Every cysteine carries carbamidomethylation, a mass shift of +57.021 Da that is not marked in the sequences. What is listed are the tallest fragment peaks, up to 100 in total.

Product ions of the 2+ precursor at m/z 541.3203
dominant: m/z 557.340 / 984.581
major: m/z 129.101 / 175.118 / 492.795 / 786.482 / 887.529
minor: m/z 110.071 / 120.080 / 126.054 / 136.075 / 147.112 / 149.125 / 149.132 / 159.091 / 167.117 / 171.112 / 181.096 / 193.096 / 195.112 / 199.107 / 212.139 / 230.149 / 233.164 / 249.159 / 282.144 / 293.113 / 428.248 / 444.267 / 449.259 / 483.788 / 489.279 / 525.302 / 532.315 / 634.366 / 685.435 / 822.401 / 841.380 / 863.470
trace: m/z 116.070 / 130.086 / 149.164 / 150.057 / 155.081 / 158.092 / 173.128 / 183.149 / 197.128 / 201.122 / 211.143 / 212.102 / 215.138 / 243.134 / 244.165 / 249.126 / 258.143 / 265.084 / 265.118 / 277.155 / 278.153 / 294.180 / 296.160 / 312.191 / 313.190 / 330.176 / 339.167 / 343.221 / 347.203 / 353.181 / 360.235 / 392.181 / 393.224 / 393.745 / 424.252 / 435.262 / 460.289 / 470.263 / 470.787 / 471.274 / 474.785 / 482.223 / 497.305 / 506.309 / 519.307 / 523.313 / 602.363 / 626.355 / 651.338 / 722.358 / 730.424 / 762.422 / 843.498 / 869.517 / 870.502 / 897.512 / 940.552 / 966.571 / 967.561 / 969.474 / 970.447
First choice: PPTTKPLTAR (99%)
PTMs: none; Monoisotopic mass: 1080.6291 Da; Intensity explained: 60%; Cleavages seen: 8 of 9; From protein: NADH dehydrogenase [ubiquinone] 1 alpha subcomplex subunit 12 (NDUFA12, Q9UI09); Species: Homo sapiens
Assigned peaks: y1-NH3 158.092, a2 167.117, internal PT-CO 171.112, y1 175.118, internal PT-H2O 181.096, internal PL-CO 183.149, b2 195.112, internal LT-H2O 197.128, internal PT 199.107, internal PL 211.143, internal TK-H2O 212.139, internal LT 215.138, internal TK 230.149, b3-H2O 278.153, internal PLT-H2O 294.180, b3 296.160, internal PLT 312.191, y3-NH3 330.176, y6++ 343.221, y3 347.203, y7++ 393.745, internal PTTK 428.248, y8-H2O++ 435.262, y8++ 444.267, y4 460.289, y9-H2O++ 483.788, y9++ 492.795, a5 497.305, b5 525.302, parent-H2O++ 532.315, y5 557.340, y6 685.435, y7 786.482, y8-H2O 869.517, y8-NH3 870.502, y8 887.529, y9-H2O 966.571, y9-NH3 967.561, y9 984.581

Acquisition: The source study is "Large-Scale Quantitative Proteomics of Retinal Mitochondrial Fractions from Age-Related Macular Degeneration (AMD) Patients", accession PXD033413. The material is from Homo sapiens. Recorded for this sample: material: retinal pigment epithelium, organelle-enriched fraction; clinical group: early AMD (Minnesota Grading System stage 2). For digestion, trypsin was used. MS/MS acquired on Orbitrap Fusion Lumos.